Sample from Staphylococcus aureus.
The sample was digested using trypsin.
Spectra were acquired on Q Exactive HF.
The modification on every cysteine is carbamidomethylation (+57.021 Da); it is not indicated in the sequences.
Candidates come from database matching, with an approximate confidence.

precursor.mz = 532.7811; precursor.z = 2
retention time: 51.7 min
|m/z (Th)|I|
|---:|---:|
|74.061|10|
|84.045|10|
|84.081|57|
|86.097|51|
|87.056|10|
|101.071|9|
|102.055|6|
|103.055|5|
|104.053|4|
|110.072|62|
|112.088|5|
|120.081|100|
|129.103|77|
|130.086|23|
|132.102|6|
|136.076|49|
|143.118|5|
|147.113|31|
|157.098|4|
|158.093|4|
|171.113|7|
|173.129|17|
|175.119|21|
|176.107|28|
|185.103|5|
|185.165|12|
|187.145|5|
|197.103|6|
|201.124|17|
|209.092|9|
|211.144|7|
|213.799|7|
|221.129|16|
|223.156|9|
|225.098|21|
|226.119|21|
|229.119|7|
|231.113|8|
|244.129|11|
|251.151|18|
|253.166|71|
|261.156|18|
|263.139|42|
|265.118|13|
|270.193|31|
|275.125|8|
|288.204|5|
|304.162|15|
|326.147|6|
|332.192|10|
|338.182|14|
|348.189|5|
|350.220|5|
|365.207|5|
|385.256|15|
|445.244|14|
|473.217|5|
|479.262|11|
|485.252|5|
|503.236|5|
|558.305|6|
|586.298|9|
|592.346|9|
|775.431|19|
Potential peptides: {"FTSHLFANK": "99%"}
Mods: none; Elemental formula: C50H73N13O13; Mass error: +2.4 ppm; Explained intensity: 49%; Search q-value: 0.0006; From protein: Large ribosomal subunit protein bL35 (rpmI, P66275); Residues: 28-36; Species: Staphylococcus aureus; Cleavage: one end was not made by the enzyme
Peak assignments: 74.061: immonium T; 84.081: immonium K-NH3; 86.097: immonium L/I; 87.056: immonium N; 110.072: immonium H; 120.081: immonium F; 129.103: y1-H2O; 130.086: y1-NH3; 147.113: y1; 221.129: a2; 231.113: b2-H2O; 244.129: y2-NH3; 261.156: y2; 326.147: int. TSH; 332.192: y3; 338.182: int. SHL; 365.207: y6 2+; 473.217: b4; 479.262: y4; 485.252: int. SHLF; 558.305: a5; 586.298: b5; 592.346: y5